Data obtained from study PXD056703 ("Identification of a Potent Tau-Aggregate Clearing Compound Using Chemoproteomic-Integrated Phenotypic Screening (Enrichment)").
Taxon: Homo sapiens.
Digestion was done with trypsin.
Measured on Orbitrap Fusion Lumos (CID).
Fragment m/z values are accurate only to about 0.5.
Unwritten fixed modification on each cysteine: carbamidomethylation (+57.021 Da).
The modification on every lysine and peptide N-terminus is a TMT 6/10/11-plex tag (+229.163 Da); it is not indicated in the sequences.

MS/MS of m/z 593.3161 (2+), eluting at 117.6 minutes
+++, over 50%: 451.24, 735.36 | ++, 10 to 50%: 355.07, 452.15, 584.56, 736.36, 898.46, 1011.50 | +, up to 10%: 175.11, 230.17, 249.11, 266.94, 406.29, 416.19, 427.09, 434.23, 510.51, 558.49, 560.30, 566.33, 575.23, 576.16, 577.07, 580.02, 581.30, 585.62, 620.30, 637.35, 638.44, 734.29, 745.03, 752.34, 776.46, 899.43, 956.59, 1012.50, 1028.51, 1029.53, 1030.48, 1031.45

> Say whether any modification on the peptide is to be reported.
No, none to report.

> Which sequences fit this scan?
GFWDYIR (very strong)

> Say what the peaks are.
175.11 [y1] | 406.29 [a2] | 416.19 [b2-18] | 451.24 [y3] | 452.15 [y3+i] | 566.33 [y4] | 584.56 [precursor-18^2] | 620.30 [b3] | 734.29 [y5-18] | 735.36 [b4] | 736.36 [b4+i] | 752.34 [y5] | 898.46 [b5] | 1011.50 [b6] | 1012.50 [b6+i]

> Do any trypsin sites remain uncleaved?
No.

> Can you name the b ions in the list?
b3, b4, b5 and b6.

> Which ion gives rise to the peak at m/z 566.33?
That's y4 at m/z 566.33, in other words the last 4 residues (DYIR), charge 1+.